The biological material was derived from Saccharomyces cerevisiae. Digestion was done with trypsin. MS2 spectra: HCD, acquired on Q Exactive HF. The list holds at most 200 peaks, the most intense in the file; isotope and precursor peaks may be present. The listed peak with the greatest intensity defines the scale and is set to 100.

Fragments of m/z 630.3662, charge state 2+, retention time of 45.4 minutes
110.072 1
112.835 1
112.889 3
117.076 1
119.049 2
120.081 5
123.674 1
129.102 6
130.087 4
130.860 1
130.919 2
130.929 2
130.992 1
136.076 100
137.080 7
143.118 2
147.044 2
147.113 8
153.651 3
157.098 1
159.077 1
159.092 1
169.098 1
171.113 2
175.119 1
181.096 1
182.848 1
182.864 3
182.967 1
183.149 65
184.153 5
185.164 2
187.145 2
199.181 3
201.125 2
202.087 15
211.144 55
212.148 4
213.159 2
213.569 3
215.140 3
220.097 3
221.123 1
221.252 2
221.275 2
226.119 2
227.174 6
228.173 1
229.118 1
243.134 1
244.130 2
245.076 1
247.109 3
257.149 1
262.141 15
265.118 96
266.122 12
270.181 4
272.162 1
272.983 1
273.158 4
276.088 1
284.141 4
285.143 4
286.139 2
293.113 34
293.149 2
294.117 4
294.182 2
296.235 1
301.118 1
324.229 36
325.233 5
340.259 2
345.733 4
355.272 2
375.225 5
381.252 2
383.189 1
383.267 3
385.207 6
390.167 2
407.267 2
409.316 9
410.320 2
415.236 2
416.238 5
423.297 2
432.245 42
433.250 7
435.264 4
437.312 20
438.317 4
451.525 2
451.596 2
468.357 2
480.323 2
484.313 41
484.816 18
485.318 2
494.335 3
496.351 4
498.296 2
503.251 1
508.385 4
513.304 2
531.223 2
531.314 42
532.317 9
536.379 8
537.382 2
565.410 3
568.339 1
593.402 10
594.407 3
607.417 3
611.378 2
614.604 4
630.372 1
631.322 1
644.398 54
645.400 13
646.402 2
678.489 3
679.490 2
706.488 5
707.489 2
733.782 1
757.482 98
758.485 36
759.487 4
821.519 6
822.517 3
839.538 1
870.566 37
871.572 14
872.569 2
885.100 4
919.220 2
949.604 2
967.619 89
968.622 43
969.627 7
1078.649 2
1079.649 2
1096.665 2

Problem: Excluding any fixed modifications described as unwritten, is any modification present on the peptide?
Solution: Nope.

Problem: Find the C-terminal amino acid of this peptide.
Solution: The residue is lysine (K).

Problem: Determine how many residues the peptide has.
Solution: 11 amino acid residues.

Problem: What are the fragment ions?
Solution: 136.076 [Y immonium]; 757.482 [y7]; 265.118 [a2]; 967.619 [y9]; 183.149 [PL-28 internal]; 211.144 [PL internal]; 644.398 [y6]; 968.622 [y9 iso1]; 432.245 [y4]; 531.314 [y5]; 484.313 [y9^2]; 870.566 [y8]; 324.229 [PLL internal]; 758.485 [y7 iso1]; 293.113 [b2]; 437.312 [PLLL internal]; 484.816 [y9^2 iso1]; 262.141 [y2]; 871.572 [y8 iso1]; 645.400 [y6 iso1]; 266.122 [a2 iso1]; 593.402 [PLLLVG internal]; 532.317 [y5 iso1]; 147.113 [y1]; 536.379 [PLLLV internal]; 433.250 [y4 iso1]; 137.080 [Y immonium iso1]; 969.627 [y9 iso2]; 227.174 [LL internal]; 385.207 [VGLD internal]; 129.102 [y1-18]; 184.153 [PL-28 internal iso1]; 375.225 [y3]; 325.233 [PLL internal iso1]; 438.317 [PLLL internal iso1]; 212.148 [PL internal iso1]; 270.181 [LVG internal]; 294.117 [b2 iso1]; 759.487 [y7 iso2]; 130.087 [y1-17]; 383.267 [LLVG internal]; 199.181 [LL-28 internal]; 594.407 [PLLLVG internal iso1]; 244.130 [y2-18]; 949.604 [y9-18]; 185.164 [LV-28 internal]; 286.139 [GLD internal]; 390.167 [b3]; 485.318 [y9^2 iso2]; 1096.665 [y10]; 213.159 [LV internal]; 1078.649 [y10-18]; 513.304 [y5-18]; 340.259 [LLL internal]; 872.569 [y8 iso2]; 1079.649 [y10-18 iso1]; 171.113 [GL internal]; 646.402 [y6 iso2]; 143.118 [GL-28 internal]; 201.125 [LD-28 internal]; 537.382 [PLLLV internal iso1]; 503.251 [b4]; 229.118 [LD internal]; 157.098 [VG internal]

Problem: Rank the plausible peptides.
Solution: YEPLLLVGLDK
Match confidence: almost certain, 99%

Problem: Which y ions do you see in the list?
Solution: y1, y2, y3, y4, y5, y6, y7, y8, y9 and y10.